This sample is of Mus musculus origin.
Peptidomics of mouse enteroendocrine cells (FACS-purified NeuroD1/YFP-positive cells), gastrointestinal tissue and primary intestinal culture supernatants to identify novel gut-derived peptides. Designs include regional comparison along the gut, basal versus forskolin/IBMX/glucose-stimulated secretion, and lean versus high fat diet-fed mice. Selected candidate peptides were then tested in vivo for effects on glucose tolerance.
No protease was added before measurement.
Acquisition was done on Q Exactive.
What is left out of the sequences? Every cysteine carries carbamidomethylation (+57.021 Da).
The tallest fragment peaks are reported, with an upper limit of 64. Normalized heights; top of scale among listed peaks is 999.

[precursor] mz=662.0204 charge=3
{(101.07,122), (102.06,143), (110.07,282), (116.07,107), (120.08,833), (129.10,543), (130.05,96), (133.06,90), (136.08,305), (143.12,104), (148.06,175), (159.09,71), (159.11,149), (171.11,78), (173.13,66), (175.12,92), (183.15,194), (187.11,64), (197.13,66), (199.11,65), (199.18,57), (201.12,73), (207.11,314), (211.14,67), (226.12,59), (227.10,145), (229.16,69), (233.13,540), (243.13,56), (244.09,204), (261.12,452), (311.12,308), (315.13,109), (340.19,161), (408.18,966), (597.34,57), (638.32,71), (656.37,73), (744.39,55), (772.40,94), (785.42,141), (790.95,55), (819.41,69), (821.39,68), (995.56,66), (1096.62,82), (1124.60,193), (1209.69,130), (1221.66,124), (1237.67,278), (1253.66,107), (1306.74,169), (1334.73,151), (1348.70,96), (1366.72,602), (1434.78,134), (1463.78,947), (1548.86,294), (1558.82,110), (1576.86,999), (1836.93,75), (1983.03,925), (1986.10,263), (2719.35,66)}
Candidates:
1. VRTNGKEPELLEPIPYE (almost certain)
Modified residues: none
Precursor error: +4.1 ppm
Share of listed intensity explained: 59%
Cleavages seen: 8 of 16
Source protein: Large ribosomal subunit protein eL21 (Rpl21, O09167)
Protein's organism: Mus musculus
What each peak is: 1576.86: b14, 408.18: y3, 1463.78: b13, 120.08: b2-17^2, 1366.72: b12, 233.13: PY-28 internal, 261.12: PY internal, 311.12: y2, 136.08: Y immonium, 1548.86: a14, 1237.67: b11, 183.15: PI-28 internal, 1124.60: b10, 148.06: y1, 340.19: PEL internal, 227.10: EP internal, 102.06: E immonium, 785.42: b7, 1209.69: a11, 130.05: y1-18, 211.14: PI internal, 199.11: EP-28 internal, 243.13: EL internal